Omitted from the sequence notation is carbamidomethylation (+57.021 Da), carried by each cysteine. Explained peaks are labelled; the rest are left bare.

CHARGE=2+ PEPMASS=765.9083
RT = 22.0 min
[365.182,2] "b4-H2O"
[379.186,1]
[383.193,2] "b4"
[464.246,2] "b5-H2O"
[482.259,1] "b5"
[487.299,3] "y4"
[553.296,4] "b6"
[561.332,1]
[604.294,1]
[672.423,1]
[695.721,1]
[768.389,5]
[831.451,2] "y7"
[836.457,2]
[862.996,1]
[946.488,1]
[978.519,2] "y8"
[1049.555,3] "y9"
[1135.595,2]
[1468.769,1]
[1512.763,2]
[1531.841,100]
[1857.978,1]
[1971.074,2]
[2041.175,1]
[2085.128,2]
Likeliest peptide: (pyro)-QAVTVAFCALPSRK
Assignment confidence: good, 90%
Chemical formula: C68H111N19O19S; Theoretical neutral mass: 1529.8024 Da; Mass error: -0.3 ppm; Bonds covered: 5 of 13; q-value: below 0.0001; Source protein: Ceramide-1-phosphate transfer protein (Cptp, Q8BS40); Taxon: Mus musculus

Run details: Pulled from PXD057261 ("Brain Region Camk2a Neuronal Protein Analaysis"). The sample comes from Mus musculus. Brain tissue sonicated in urea/SDS lysis buffer, lipid and nucleic acid removal, pre-clearing, enrichment of azide-labelled proteins on DBCO agarose beads, digestion, desalting; nanoElute C18 25 cm, 32 min gradient, timsTOF Pro DDA-PASEF. Sample conditions: extract: BONCAT-labelled protein enrichment (DBCO beads). Enzymatic digestion was performed using trypsin. The measurements were made on timsTOF Pro.